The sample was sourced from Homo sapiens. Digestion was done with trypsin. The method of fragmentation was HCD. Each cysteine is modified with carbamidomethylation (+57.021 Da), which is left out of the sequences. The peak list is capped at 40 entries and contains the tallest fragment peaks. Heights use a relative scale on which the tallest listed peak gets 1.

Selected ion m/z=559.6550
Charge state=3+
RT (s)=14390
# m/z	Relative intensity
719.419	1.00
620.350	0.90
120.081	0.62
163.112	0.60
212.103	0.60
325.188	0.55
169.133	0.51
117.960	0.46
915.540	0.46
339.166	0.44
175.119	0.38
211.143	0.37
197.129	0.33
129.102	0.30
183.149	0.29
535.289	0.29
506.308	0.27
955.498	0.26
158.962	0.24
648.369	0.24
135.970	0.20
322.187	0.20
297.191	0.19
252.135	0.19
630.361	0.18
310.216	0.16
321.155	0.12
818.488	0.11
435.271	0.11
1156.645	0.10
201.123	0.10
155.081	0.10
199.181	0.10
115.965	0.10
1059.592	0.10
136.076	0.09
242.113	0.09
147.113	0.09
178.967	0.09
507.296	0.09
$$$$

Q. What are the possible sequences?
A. {"[Carbamyl]-APLVPPGSPVVNALFR": "very high"}

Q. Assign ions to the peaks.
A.
mz,ion
120.081,imm. F
155.081,internal PG
169.133,internal VP-CO
175.119,y1
183.149,internal PL-CO
197.129,internal VP
211.143,internal PL
212.103,b2
242.113,internal PGS
252.135,internal PPG
297.191,a3
322.187,y2
325.188,b3
339.166,internal PPGS
435.271,y3
506.308,y4
535.289,internal PPGSPV
620.350,y5
719.419,y6
818.488,y7
915.540,y8
1059.592,y10
1156.645,y11